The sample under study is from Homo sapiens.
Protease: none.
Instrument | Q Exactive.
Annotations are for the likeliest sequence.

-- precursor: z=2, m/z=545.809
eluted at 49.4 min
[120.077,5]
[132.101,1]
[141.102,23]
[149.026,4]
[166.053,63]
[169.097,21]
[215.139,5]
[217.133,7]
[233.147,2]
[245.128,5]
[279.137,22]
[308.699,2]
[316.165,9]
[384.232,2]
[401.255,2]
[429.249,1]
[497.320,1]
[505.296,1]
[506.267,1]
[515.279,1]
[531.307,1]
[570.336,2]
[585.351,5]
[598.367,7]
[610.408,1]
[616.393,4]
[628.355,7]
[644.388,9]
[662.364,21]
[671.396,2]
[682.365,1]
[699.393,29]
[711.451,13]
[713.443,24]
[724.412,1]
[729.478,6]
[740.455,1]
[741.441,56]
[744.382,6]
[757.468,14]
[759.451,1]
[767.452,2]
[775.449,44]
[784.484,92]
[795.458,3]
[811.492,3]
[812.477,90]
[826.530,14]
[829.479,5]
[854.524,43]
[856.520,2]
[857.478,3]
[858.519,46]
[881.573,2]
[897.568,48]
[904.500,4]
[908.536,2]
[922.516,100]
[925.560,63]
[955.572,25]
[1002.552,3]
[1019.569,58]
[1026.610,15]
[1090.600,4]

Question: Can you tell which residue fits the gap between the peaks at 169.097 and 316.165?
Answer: The two peaks differ by 147.068; this matches phenylalanine (F), residue mass 147.068.

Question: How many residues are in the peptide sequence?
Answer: The peptide has 9 residues.

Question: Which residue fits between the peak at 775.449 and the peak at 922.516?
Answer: The residue matching the gap of 147.067 is phenylalanine (F), residue mass 147.068.

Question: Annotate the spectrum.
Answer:
m/z 141.102: a2
m/z 166.053: y1
m/z 169.097: b2
m/z 215.139: y2-CH4SO
m/z 217.133: internal PF-CO
m/z 245.128: internal PF
m/z 279.137: y2
m/z 316.165: b3
m/z 384.232: internal IRN
m/z 401.255: a4
m/z 429.249: b4
m/z 497.320: internal IRNI
m/z 506.267: y4
m/z 531.307: internal FIRN
m/z 585.351: b5
m/z 598.367: y5-CH4SO
m/z 628.355: internal PFIRN
m/z 662.364: y5
m/z 671.396: a6
m/z 682.365: b6-NH3
m/z 699.393: b6
m/z 711.451: y6-CH4SO
m/z 741.441: internal PFIRNI
m/z 775.449: y6
m/z 784.484: a7
m/z 812.477: b7
m/z 858.519: y7-CH4SO
m/z 897.568: a8
m/z 908.536: b8-NH3
m/z 922.516: y7
m/z 925.560: b8
m/z 955.572: y8-CH4SO
m/z 1002.552: y8-NH3
m/z 1019.569: y8
m/z 1090.600: precursor

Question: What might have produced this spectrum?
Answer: APFIRNIIM[Oxidation] (confident, 99%)

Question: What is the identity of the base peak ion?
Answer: The m/z 922.516 peak is y7, meaning the last 7 residues (FIRNIIM), charge 1+.